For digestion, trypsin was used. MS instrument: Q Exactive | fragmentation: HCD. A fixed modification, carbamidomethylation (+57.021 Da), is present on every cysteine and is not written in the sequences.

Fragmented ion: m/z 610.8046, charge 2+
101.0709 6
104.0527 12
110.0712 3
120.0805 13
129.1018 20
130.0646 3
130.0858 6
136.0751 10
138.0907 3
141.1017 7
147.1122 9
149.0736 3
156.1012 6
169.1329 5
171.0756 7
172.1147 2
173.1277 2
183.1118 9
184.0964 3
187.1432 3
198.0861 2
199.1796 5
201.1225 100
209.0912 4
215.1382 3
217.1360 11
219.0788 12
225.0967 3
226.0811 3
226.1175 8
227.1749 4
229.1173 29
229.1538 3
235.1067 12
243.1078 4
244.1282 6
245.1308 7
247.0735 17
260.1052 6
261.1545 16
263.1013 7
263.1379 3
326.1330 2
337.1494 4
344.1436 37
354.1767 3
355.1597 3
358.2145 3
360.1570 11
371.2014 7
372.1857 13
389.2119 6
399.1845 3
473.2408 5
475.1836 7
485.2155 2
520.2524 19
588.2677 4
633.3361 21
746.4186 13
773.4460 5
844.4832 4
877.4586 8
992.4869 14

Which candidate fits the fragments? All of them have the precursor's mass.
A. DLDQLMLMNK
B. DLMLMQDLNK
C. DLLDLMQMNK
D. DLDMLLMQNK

Selected: D, DLDMLLMQNK. The b and y ions that match come to 6 for A, 6 for B, 5 for C and 12 for D.

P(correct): 99%
Annotation: a2+ = 201.12 | b3+ = 344.14 | b2+ = 229.12 | y5+ = 633.34 | y1-H2O+ = 129.10 | y4+ = 520.25 | int DM = 247.07 | y2+ = 261.15 | y8+ = 992.49 | y3-NH3+ = 372.19 | y6+ = 746.42 | int DM-CO = 219.08 | imm(M) = 104.05 | int LDM = 360.16 | int ML-CO = 217.14 | y1+ = 147.11 | y7+ = 877.46 | y3-H2O+ = 371.20 | b4+ = 475.18 | int ML = 245.13 | y1-NH3+ = 130.09 | int MQ = 260.11 | y3+ = 389.21 | y2-NH3+ = 244.13 | imm(Q) = 101.07 | int LDML = 473.24 | int LL-CO = 199.18 | b5+ = 588.27 | int LL = 227.17 | int QN = 243.11 | int MLL = 358.21 | b3-H2O+ = 326.13